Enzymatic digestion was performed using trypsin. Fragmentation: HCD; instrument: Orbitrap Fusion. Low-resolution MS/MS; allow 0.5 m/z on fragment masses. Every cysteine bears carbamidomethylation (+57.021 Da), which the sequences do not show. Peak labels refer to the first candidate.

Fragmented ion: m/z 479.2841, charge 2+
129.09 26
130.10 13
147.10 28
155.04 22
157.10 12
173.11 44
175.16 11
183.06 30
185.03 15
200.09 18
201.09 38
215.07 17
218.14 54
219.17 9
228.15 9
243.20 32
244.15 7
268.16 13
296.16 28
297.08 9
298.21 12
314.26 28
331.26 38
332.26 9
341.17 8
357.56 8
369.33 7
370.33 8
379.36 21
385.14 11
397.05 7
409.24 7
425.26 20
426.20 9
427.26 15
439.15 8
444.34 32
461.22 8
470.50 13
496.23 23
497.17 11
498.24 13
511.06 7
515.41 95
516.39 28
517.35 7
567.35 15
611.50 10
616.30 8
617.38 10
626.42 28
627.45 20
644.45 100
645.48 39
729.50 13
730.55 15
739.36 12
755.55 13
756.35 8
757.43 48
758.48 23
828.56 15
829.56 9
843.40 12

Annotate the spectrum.
129.09 y1-H2O, 147.10 y1, 173.11 a2, 183.06 b2-H2O, 201.09 b2, 218.14 y2, 296.16 b3-H2O, 314.26 b3 or y3-NH3, 331.26 y3, 370.33 y7-H2O^2, 379.36 y7^2, 425.26 b4-H2O, 444.34 y4, 470.50 precursor-H2O^2, 496.23 b5-H2O, 515.41 y5, 516.39 y5 M+1, 626.42 y6-H2O, 644.45 y6, 645.48 y6 M+1, 757.43 y7, 758.48 y7 M+1, 828.56 y8, 829.56 y8 M+1

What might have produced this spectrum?
1) EALEALIAK - 99%

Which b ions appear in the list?
b2.

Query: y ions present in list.
y1, y2, y3, y4, y5, y6, y7 and y8.